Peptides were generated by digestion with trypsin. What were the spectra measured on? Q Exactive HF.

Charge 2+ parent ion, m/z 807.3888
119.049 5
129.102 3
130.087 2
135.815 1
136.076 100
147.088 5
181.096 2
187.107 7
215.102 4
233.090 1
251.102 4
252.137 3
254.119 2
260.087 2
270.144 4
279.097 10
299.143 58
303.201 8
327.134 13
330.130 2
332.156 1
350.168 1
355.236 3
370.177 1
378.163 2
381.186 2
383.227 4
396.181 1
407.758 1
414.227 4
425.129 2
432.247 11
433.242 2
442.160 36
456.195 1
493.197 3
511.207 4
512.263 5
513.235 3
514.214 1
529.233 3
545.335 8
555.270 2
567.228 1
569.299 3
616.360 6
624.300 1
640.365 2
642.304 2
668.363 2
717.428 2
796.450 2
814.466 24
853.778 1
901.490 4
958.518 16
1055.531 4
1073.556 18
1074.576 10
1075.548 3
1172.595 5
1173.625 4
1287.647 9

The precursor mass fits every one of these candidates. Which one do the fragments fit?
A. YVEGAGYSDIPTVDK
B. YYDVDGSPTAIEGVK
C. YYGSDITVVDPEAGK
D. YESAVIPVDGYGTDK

Option B. Matched b and y ions by option: 0 for A, 13 for B, 2 for C and 1 for D.

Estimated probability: 0.99
Matched peaks: 303.201 is y3, 432.247 is y4, 545.335 is y5, 616.360 is y6, 717.428 is y7, 814.466 is y8, 901.490 is y9, 958.518 is y10, 1073.556 is y11, 1172.595 is y12, 1287.647 is y13, 327.134 is b2, 442.160 is b3, 129.102 is y1-H2O, 130.087 is y1-NH3, 414.227 is y4-H2O, 796.450 is y8-H2O, 1055.531 is y11-H2O, 299.143 is a2, 187.107 is internal DV-CO, 215.102 is internal DV, 251.102 is internal YD-CO, 260.087 is internal DGS, 270.144 is internal PTA, 279.097 is internal YD, 330.130 is internal DVD, 378.163 is internal YDV, 383.227 is internal PTAI, 136.076 is imm Y